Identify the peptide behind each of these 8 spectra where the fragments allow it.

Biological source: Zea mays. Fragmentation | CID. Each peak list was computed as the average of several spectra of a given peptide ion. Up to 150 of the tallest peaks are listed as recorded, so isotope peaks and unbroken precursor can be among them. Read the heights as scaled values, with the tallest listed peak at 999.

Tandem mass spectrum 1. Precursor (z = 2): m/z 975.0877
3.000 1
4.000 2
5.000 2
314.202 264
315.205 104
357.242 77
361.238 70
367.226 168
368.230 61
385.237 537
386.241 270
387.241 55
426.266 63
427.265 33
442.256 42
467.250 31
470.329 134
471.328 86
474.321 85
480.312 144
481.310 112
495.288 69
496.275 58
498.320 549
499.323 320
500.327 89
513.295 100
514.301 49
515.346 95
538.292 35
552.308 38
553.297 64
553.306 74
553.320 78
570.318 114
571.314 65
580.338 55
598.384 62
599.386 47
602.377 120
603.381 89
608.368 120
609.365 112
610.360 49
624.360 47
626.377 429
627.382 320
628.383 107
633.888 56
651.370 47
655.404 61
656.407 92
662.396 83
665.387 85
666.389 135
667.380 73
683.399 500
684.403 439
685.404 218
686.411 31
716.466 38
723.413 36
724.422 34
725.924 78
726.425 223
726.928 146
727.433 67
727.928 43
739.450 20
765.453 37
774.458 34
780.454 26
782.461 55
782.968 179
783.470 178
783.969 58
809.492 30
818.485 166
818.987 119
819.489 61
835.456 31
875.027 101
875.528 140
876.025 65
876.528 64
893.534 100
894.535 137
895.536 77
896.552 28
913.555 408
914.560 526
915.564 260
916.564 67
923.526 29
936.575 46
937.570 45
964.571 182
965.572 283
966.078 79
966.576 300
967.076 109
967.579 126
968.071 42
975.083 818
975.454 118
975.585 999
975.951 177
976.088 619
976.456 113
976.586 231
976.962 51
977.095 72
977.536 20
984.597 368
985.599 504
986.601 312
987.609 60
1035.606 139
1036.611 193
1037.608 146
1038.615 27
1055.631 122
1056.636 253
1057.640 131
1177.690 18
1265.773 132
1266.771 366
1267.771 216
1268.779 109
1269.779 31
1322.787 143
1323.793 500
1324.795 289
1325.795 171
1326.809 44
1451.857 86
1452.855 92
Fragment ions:
361.238 → y3 +LTK
474.321 → y4 +L
716.466 → y6 +LQ[Deamidated]
914.560 → y8 +PT
985.599 → y9 +A
1056.636 → y10 +A
1266.771 → y12 +PL
633.888 → y12^2
1323.793 → y13 +G
662.396 → y13^2
1451.857 → y14 +Q
726.425 → y14^2
782.968 → y15^2 +L
818.485 → y16^2 +A
875.027 → y17^2 +L
314.202 → b3 +SLL
385.237 → b4 +A
498.320 → b5 +L
626.377 → b6 +Q
683.399 → b7 +G
780.454 → b8 +P
893.534 → b9 +L
964.571 → b10 +A
1035.606 → b11 +A
896.552 → y8-H2O
774.458 → y15-NH3^2
809.492 → y16-H2O^2
367.226 → b4-H2O
480.312 → b5-H2O
608.368 → b6-H2O
665.387 → b7-H2O
666.389 → b7-NH3
875.528 → b9-H2O
470.329 → a5
598.384 → a6
655.404 → a7
936.575 → a10
966.576 → prec-NH3^2
975.083 → prec^2
426.266 → LALQ internal
315.205 → b3 13C
368.230 → b4-H2O 13C
386.241 → b4 13C
387.241 → b4 13C2
427.265 → LALQ internal 13C
471.328 → a5 13C
499.323 → b5 13C
500.327 → b5 13C2
599.386 → a6 13C
627.382 → b6 13C
628.383 → b6 13C2
684.403 → b7 13C
685.404 → b7 13C2
686.411 → b7 13C3
726.928 → y14^2 13C
727.433 → y14^2 13C2
727.928 → y14^2 13C3
783.470 → y15^2 13C
783.969 → y15^2 13C2
818.987 → y16^2 13C
819.489 → y16^2 13C2
876.528 → b9-H2O 13C
915.564 → y8 13C
916.564 → y8 13C2
937.570 → a10 13C
967.076 → prec-NH3^2 13C
967.579 → prec-NH3^2 13C2
968.071 → prec-NH3^2 13C3
975.585 → prec^2 13C
976.088 → prec^2 13C2
976.586 → prec^2 13C3
986.601 → y9 13C
987.609 → y9 13C2
1057.640 → y10 13C
1267.771 → y12 13C
1268.779 → y12 13C2
1269.779 → y12 13C3
1324.795 → y13 13C
1325.795 → y13 13C2
1326.809 → y13 13C3
1452.855 → y14 13C
Sequence: SLLALQGPLAAPTLQ[Deamidated]LLTK 99%

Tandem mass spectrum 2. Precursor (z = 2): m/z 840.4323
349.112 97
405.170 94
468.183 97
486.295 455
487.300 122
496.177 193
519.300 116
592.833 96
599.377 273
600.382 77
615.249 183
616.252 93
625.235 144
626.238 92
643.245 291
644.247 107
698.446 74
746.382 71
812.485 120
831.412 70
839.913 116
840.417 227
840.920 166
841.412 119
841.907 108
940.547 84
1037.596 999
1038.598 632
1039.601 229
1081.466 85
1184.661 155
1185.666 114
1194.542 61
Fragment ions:
486.295 → y4
599.377 → y5 +L
698.446 → y6 +V
812.485 → y7 +N
940.547 → y8 +Q
1037.596 → y9 +P
519.300 → y9^2
1184.661 → y10 +F
592.833 → y10^2
746.382 → y12^2 +C[Carbamidomethyl]F
349.112 → b3 +TSC[Carbamidomethyl]
496.177 → b4 +F
643.245 → b5 +F
1081.466 → b9
1194.542 → b10 +L
625.235 → b5-H2O
468.183 → a4
615.249 → a5
831.412 → prec-H2O^2
840.417 → prec^2
487.300 → y4 13C
600.382 → y5 13C
616.252 → a5 13C
626.238 → b5-H2O 13C
644.247 → b5 13C
840.920 → prec^2 13C
841.412 → prec^2 13C2
841.907 → prec^2 13C3
1038.598 → y9 13C
1039.601 → y9 13C2
1185.666 → y10 13C
Sequence: TSC[Carbamidomethyl]FFPQNVLPTIR 99%

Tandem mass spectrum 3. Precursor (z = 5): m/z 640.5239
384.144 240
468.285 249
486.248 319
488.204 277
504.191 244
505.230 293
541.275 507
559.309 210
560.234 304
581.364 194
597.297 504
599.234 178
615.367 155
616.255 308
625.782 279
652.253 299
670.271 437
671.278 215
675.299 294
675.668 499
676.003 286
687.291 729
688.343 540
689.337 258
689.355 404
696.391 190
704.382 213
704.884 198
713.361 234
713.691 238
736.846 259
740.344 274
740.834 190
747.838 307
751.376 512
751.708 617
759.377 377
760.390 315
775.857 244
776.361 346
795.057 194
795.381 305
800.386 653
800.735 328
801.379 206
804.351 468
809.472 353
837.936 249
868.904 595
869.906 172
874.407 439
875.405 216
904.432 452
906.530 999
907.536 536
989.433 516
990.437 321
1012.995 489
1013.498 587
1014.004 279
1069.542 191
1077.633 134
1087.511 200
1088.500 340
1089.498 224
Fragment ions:
468.285 → y4
581.364 → y5 +L
696.391 → y6 +D
809.472 → y7 +L
906.530 → y8 +P
704.382 → y13^2
1012.995 → y18^2
675.668 → y18^3
1069.542 → y19^2 +L
713.361 → y19^3
751.376 → y20^3 +N
904.432 → y24^3
488.204 → b5
616.255 → b6 +Q
687.291 → b7 +A
800.386 → b8 +I
599.234 → b6-NH3
670.271 → b7-NH3
671.278 → b7-NH3 13C
676.003 → y18^3 13C
704.884 → y13^2 13C
713.691 → y19^3 13C
751.708 → y20^3 13C
801.379 → b8 13C
907.536 → y8 13C
1013.498 → y18^2 13C
1014.004 → y18^2 13C2
Sequence: SQSNAQAIFNLGYMHEHGHGLPLDLHLAK 90%

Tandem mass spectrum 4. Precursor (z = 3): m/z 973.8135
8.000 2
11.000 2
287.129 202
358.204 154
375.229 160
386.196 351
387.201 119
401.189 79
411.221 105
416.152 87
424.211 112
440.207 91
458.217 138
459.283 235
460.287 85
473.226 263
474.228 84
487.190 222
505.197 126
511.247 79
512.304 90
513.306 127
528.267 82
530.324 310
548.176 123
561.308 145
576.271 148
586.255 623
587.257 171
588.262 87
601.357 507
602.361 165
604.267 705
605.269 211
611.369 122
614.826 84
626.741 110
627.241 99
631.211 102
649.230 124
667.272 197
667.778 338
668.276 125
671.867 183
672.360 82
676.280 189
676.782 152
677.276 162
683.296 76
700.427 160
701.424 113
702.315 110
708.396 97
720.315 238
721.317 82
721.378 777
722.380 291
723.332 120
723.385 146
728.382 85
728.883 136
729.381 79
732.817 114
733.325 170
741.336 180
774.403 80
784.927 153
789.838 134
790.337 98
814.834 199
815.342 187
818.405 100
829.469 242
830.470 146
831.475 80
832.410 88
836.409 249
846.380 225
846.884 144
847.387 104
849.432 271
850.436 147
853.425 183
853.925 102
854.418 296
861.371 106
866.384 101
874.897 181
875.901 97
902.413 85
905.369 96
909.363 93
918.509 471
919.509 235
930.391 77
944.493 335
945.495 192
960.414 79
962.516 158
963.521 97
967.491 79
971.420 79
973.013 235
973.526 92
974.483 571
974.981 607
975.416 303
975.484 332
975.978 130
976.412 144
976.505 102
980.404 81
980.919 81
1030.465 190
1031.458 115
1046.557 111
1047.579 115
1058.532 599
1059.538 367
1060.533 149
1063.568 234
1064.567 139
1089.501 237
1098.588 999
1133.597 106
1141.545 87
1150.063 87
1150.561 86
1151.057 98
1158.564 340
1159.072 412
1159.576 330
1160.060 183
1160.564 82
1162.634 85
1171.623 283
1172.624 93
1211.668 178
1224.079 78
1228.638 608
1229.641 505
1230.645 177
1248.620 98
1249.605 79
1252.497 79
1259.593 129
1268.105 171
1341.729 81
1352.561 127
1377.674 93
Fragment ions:
459.283 → y5
530.324 → y6 +A
601.357 → y7 +A
700.427 → y8 +V
829.469 → y9 +E
944.493 → y10 +D
1058.532 → y11 +N
1171.623 → y12 +L
1228.638 → y13 +G
614.826 → y13^2
1341.729 → y14 +L
728.382 → y15^2 +N
784.927 → y16^2 +L
1158.564 → y23^2
1224.079 → y24^2 +M
287.129 → b4
386.196 → b5 +V
473.226 → b6 +S
604.267 → b7 +M
1252.497 → b13
513.306 → y6-NH3
1150.063 → y23-NH3^2
586.255 → b7-H2O
683.296 → b8-H2O
358.204 → a5
576.271 → a7
548.176 → PGMM[Oxidation]D internal
649.230 → PGMM[Oxidation]DT internal
387.201 → b5 13C
460.287 → y5 13C
474.228 → b6 13C
587.257 → b7-H2O 13C
588.262 → b7-H2O 13C2
602.361 → y7 13C
605.269 → b7 13C
701.424 → y8 13C
728.883 → y15^2 13C
729.381 → y15^2 13C2
830.470 → y9 13C
831.475 → y9 13C2
945.495 → y10 13C
1059.538 → y11 13C
1060.533 → y11 13C2
1150.561 → y23-NH3^2 13C
1151.057 → y23-NH3^2 13C2
1159.072 → y23^2 13C
1159.576 → y23^2 13C2
1160.060 → y23^2 13C3
1172.624 → y12 13C
1229.641 → y13 13C
1230.645 → y13 13C2
Sequence: SGAAVSMPGMM[Oxidation]DTVLNLGLNDEVAAGLAAK 80% or SGAAVSMPGMM[Oxidation]DTVLNLGLNDQ[Deamidated]VAAGLAAK 10%

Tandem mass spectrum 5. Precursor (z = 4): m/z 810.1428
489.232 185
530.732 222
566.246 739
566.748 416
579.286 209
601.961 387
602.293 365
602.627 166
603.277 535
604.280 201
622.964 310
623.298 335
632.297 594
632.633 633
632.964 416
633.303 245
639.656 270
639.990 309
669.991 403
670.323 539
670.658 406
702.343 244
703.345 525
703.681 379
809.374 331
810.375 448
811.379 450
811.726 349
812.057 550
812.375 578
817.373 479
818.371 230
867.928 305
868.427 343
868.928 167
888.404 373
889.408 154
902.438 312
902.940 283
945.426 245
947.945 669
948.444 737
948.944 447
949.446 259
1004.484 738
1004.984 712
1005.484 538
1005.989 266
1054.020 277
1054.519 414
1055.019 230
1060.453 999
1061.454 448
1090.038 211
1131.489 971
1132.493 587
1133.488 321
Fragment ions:
489.232 → y4
603.277 → y5 +N
702.343 → y6 +V
817.373 → y7 +D
888.404 → y8 +A
945.426 → y9 +G
1060.453 → y10 +N[Deamidated]
530.732 → y10^2
1131.489 → y11 +A
566.246 → y11^2
867.928 → b16^2
947.945 → b17^2 +C[Carbamidomethyl]
632.297 → b17^3
1004.484 → b18^2 +L
669.991 → b18^3
1054.020 → b19^2 +V
566.748 → y11^2 13C
604.280 → y5 13C
632.633 → b17^3 13C
632.964 → b17^3 13C2
633.303 → b17^3 13C3
670.323 → b18^3 13C
670.658 → b18^3 13C2
818.371 → y7 13C
868.427 → b16^2 13C
868.928 → b16^2 13C2
889.408 → y8 13C
948.444 → b17^2 13C
948.944 → b17^2 13C2
949.446 → b17^2 13C3
1004.984 → b18^2 13C
1005.484 → b18^2 13C2
1005.989 → b18^2 13C3
1054.519 → b19^2 13C
1055.019 → b19^2 13C2
1061.454 → y10 13C
1132.493 → y11 13C
1133.488 → y11 13C2
Sequence: TPLHVAALHGWHDVAEC[Carbamidomethyl]LVAN[Deamidated]GADVNAQDR 90%

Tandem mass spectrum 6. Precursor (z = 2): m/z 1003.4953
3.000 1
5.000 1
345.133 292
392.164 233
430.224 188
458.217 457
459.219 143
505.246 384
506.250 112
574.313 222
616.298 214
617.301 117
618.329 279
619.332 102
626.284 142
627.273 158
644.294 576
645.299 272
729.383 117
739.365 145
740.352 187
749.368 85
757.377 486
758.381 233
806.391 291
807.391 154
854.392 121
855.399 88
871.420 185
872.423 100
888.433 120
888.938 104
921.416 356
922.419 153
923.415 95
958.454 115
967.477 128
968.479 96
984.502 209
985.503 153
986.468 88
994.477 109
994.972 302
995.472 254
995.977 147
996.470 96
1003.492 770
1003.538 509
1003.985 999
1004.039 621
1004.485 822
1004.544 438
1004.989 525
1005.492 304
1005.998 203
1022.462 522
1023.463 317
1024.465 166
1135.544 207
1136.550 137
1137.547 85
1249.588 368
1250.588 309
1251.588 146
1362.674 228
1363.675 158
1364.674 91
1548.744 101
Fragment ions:
392.164 → y3 +C[Carbamidomethyl]GR
505.246 → y4 +L
618.329 → y5 +I
749.368 → y6 +M
806.391 → y7 +G
921.416 → y8 +D
1022.462 → y9 +T
1135.544 → y10 +L
1249.588 → y11 +N
1362.674 → y12 +L
1548.744 → y13 +W
888.433 → y15^2 +NL
345.133 → b3 +TEN
458.217 → b4 +L
644.294 → b5 +W
757.377 → b6 +L
871.420 → b7 +N
984.502 → b8 +L
616.298 → y11-H2O^2
626.284 → b5-H2O
627.273 → b5-NH3
739.365 → b6-H2O
740.352 → b6-NH3
854.392 → b7-NH3
967.477 → b8-NH3
430.224 → a4
729.383 → a6
994.477 → prec-H2O^2
994.972 → prec-NH3^2
1003.492 → prec^2
459.219 → b4 13C
506.250 → y4 13C
619.332 → y5 13C
645.299 → b5 13C
758.381 → b6 13C
807.391 → y7 13C
855.399 → b7-NH3 13C
872.423 → b7 13C
888.938 → y15^2 13C
922.419 → y8 13C
923.415 → y8 13C2
968.479 → b8-NH3 13C
985.503 → b8 13C
995.472 → prec-NH3^2 13C
995.977 → prec-NH3^2 13C2
996.470 → prec-NH3^2 13C3
1003.985 → prec^2 13C
1004.485 → prec^2 13C2
1004.989 → prec^2 13C3
1023.463 → y9 13C
1024.465 → y9 13C2
1136.550 → y10 13C
1137.547 → y10 13C2
1250.588 → y11 13C
1251.588 → y11 13C2
1363.675 → y12 13C
1364.674 → y12 13C2
Sequence: TENLWLNLTDGMILC[Carbamidomethyl]GR 99%

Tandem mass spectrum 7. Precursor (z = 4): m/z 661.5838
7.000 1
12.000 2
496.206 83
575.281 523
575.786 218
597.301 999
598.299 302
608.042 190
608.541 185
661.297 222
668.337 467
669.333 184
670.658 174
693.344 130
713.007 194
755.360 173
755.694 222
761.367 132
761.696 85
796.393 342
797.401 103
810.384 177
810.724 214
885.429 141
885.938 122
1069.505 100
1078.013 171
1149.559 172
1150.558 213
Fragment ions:
597.301 → y5
668.337 → y6 +A
796.393 → y7 +Q
1149.559 → y10 +PQQ
575.281 → y10^2
693.344 → y12^2 +HV
885.429 → y15^2 +QQQ
761.367 → y19^3
810.384 → y20^3 +F
608.042 → y20^4
575.786 → y10^2 13C
598.299 → y5 13C
669.333 → y6 13C
761.696 → y19^3 13C
797.401 → y7 13C
810.724 → y20^3 13C
885.938 → y15^2 13C
1150.558 → y10 13C
Sequence: TLFQQQQQQQHVPQQQAPTHSR 90%

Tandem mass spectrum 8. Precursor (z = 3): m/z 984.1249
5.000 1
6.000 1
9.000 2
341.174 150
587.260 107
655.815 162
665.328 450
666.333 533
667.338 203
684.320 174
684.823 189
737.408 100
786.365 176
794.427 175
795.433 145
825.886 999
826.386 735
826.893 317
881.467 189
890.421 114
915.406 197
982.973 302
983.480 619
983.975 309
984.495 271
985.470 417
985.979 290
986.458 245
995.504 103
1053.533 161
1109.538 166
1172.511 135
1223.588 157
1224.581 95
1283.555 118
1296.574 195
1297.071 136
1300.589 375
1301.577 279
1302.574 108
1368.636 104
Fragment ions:
737.408 → y7
794.427 → y8 +G
881.467 → y9 +S
995.504 → y11 +GG
1109.538 → y13 +GG
1223.588 → y15 +GG
655.815 → y16^2 +S
684.320 → y17^2 +G
825.886 → y19^2 +PW
1296.574 → y27^2
786.365 → b8
915.406 → b9 +E
1172.511 → b11 +EQ
1300.589 → b12 +Q
341.174 → b4-H2O
1283.555 → b12-NH3
684.823 → y17^2 13C
795.433 → y8 13C
826.386 → y19^2 13C
826.893 → y19^2 13C2
1224.581 → y15 13C
1297.071 → y27^2 13C
1301.577 → b12 13C
1302.574 → b12 13C2
Sequence: SISAPSGWEEQQPWGSGGGGGGSGSYGVIAK 90%